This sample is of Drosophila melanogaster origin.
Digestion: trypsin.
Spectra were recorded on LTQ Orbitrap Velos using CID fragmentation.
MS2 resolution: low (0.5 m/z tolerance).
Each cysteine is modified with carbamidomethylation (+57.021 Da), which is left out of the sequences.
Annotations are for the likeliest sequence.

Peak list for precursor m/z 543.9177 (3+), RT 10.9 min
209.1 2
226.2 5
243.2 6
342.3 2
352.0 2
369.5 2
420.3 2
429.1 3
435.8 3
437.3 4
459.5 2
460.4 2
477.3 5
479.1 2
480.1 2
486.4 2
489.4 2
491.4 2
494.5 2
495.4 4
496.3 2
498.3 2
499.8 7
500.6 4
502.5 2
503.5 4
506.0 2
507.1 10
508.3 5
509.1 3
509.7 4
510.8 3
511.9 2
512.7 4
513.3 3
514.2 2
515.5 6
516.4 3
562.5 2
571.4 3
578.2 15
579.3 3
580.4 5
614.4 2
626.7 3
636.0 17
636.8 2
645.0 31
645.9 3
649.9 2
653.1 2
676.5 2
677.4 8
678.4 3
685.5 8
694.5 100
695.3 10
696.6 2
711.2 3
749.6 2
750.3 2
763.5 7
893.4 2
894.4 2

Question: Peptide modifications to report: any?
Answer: No, none to report.

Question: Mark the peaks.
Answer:
243.2 → b(2)
342.3 → b(3)
477.3 → b(8)^2
507.1 → y(5)
578.2 → y(6)
579.3 → y(6) 13C
580.4 → y(11)^2
636.0 → y(12)-H2O^2
645.0 → y(12)^2
677.4 → y(7)
678.4 → y(7) 13C
685.5 → y(13)-H2O^2
694.5 → y(13)^2
893.4 → y(9)

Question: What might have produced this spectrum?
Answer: NQVEEHSEVASSEGK
Chance of being right: 99%

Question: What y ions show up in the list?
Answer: y5, y6, y7, y9, y11, y12 and y13.

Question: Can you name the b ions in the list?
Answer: b2, b3 and b8.

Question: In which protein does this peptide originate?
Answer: RE18415p (Dmel\CG5516, Q9VF05), residues 73 to 87.